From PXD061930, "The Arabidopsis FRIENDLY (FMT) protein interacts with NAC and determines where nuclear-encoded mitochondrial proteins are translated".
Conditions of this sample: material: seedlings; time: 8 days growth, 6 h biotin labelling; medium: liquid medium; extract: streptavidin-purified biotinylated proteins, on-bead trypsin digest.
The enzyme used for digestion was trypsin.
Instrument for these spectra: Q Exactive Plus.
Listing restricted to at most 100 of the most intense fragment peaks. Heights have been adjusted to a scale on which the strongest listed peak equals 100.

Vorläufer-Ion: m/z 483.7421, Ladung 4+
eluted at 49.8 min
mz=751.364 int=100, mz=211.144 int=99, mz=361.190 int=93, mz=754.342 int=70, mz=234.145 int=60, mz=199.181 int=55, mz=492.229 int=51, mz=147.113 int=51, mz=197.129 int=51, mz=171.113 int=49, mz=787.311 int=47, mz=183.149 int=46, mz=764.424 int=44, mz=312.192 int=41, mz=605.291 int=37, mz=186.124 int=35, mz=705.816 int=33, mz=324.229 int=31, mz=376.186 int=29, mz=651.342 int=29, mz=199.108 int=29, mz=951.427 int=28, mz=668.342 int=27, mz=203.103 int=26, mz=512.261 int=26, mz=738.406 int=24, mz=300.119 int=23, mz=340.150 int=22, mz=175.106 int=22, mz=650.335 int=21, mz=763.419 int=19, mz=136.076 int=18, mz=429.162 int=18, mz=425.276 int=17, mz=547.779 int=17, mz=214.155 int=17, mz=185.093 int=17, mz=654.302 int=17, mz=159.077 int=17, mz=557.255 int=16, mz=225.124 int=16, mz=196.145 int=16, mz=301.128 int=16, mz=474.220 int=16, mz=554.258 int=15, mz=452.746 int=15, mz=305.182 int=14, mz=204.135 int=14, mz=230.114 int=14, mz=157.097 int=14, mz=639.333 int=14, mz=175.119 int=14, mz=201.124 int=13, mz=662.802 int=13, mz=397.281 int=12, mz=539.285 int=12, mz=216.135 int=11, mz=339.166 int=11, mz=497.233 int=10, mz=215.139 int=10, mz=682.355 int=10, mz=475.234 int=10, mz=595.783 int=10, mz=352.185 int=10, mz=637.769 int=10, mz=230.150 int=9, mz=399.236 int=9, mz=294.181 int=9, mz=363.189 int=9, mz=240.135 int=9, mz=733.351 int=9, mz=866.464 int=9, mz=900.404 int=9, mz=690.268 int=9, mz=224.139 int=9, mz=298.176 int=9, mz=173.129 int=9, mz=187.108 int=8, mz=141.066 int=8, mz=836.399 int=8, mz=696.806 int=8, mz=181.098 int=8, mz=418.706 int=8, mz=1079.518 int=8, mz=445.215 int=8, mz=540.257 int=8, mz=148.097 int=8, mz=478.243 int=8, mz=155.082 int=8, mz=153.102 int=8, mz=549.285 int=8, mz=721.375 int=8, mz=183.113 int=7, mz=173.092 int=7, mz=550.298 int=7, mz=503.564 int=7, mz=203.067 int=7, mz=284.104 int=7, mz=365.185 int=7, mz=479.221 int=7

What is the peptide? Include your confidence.
TPLIPSDEKN[+0.9840]DTKEESK
Confidence: very strong, 99%

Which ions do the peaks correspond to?
- 147.113: y1
- 171.113: a2
- 173.092: y3-H2O(2+)
- 181.098: b2-H2O
- 199.108: b2
- 216.135: y2-H2O
- 234.145: y2
- 294.181: b3-H2O
- 298.176: int(IPS)
- 300.119: int(PSD)
- 312.192: b3
- 324.229: int(PLI)
- 352.185: y6-H2O(2+)
- 361.190: y6(2+)
- 363.189: y3
- 397.281: a4
- 418.706: y7(2+)
- 425.276: b4
- 429.162: int(PSDE)
- 474.220: y4-H2O
- 492.229: y4
- 557.255: int(PSDEK)
- 595.783: y10-H2O(2+)
- 696.806: y12-H2O(2+)
- 705.816: y12(2+)
- 721.375: y6
- 754.342: y13(2+)
- 836.399: y7
- 951.427: y8
- 1079.518: y9

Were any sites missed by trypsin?
2; cleavage was missed after K9 and K13.

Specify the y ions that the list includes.
y1, y2, y3, y4, y6, y7, y8, y9, y12 and y13.

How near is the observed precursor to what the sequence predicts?
Error in ppm: +1.1 (calculated m/z 483.7416).